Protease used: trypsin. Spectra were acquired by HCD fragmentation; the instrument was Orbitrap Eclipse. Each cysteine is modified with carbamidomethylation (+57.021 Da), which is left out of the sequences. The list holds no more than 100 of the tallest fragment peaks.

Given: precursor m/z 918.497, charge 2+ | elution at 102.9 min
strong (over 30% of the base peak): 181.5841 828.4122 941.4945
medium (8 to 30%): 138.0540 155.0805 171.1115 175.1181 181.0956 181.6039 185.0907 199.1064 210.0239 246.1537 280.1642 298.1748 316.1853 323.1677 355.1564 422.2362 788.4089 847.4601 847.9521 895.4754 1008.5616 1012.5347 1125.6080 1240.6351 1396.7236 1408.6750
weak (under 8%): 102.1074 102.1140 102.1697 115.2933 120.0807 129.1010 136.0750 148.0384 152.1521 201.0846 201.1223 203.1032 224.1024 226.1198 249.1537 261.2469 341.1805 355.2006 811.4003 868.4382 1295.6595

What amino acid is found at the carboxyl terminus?
Arginine, symbol R.

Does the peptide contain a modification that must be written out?
No, nothing to report.

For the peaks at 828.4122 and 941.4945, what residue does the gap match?
gap=113.0823; residue=leucine or isoleucine (L/I); residue mass=113.0841

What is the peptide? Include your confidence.
AAPTVGVDLALPGAEVEAR [99%]

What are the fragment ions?
155.08 [internal-PG], 171.11 [internal-PT-28], 175.12 [y(1)], 181.10 [internal-PT-18], 199.11 [internal-PT], 201.08 [internal-AE], 201.12 [internal-TV], 246.15 [y(2)], 280.16 [internal-PTV-18], 298.17 [internal-PTV], 323.17 [b(4)-18], 341.18 [b(4)], 355.16 [internal-PGAE], 422.24 [b(5)-18], 811.40 [y(8)-17], 828.41 [y(8)], 847.46 [y(17)^2], 895.48 [b(10)], 941.49 [y(9)], 1008.56 [b(11)], 1012.53 [y(10)], 1125.61 [y(11)], 1240.64 [y(12)], 1396.72 [y(14)]

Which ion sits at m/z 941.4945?
The annotation at m/z 941.4945 is y(9), which stands for the last 9 residues (LPGAEVEAR), charge 1+.

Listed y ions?
y1, y2, y8, y9, y10, y11, y12, y14 and y17.